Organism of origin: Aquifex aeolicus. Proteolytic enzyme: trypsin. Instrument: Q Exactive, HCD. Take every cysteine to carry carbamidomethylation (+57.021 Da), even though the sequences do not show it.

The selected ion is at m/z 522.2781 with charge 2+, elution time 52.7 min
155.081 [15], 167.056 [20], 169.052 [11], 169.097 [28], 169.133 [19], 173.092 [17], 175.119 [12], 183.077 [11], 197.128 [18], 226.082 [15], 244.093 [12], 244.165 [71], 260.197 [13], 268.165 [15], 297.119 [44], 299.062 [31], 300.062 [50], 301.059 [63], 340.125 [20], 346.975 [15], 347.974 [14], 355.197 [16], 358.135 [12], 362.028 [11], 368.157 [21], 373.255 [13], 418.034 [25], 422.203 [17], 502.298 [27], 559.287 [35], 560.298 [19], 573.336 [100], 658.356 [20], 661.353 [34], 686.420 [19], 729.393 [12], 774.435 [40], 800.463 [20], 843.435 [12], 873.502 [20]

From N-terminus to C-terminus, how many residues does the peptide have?
9 residues long.

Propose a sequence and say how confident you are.
ENNIAEVVR
Confidence: firm, 99%

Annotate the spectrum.
| m/z | ion |
|---|---|
| 573.336 | y5 |
| 502.298 | y4 |
| 340.125 | b3-H2O |
| 800.463 | y7 |
| 686.420 | y6 |
| 226.082 | b2-H2O |
| 373.255 | y3 |
| 175.119 | y1 |
| 244.093 | b2 |
| 358.135 | b3 |
Likely co-fragmented peptide: EANAVWEPK [z=2] - y2 244.165, y4 559.287, y5 658.356, y6 729.393, y7 843.435